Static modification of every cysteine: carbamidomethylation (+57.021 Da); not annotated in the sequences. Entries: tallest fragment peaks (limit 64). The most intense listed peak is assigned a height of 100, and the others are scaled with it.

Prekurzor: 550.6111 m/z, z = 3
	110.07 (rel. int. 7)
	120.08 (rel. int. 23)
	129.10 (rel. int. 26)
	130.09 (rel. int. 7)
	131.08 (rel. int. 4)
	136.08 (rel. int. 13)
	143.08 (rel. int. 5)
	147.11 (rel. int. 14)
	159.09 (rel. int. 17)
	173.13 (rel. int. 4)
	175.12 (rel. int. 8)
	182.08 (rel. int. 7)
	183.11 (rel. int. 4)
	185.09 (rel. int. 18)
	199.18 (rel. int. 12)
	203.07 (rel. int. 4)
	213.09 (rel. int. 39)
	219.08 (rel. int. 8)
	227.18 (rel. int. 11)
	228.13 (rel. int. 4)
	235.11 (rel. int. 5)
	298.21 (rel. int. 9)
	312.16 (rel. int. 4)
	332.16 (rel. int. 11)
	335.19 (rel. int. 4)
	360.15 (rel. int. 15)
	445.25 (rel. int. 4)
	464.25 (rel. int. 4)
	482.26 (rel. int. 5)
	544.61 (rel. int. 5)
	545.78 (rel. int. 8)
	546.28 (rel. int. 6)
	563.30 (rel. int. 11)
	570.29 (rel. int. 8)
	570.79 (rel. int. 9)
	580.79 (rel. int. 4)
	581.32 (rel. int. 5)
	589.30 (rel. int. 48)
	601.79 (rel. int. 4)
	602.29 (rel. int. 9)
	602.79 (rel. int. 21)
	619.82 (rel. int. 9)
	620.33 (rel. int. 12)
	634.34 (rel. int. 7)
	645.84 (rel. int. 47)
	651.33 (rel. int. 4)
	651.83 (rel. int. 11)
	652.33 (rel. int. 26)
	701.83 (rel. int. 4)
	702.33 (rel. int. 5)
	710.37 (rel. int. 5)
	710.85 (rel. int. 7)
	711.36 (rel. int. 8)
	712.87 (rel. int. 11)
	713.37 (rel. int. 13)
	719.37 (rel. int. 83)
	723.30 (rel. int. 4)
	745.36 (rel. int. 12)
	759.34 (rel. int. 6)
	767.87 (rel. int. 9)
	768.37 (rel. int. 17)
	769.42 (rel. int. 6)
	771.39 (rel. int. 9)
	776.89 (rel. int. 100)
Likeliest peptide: PDFLSYRHASFGPR
Confidence: 0.99
Calculated monoisotopic mass: 1648.8110 Da; Precursor mass error: +0.3 ppm; Backbone bonds with an ion: 10 of 13
Assignments:
y13^2: 776.89
y12^2: 719.37
y10^2: 589.30
y11^2: 645.84
b2: 213.09
imm. F: 120.08
a2: 185.09
y13-17^2: 768.37
b3: 360.15
imm. Y: 136.08
y5: 563.30
a3: 332.16
y7: 771.39
y9^2: 545.78
y1: 175.12
y12-17^2 M+1: 711.36
imm. H: 110.07
y6: 634.34
y12-17^2: 710.85
precursor-18^3: 544.61
y12-18^2: 710.37
int(SF): 235.11
y8^2: 464.25
y10-17^2: 580.79

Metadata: The sample: run type: standard. The data were collected using HCD fragmentation. Material: synthetic peptides.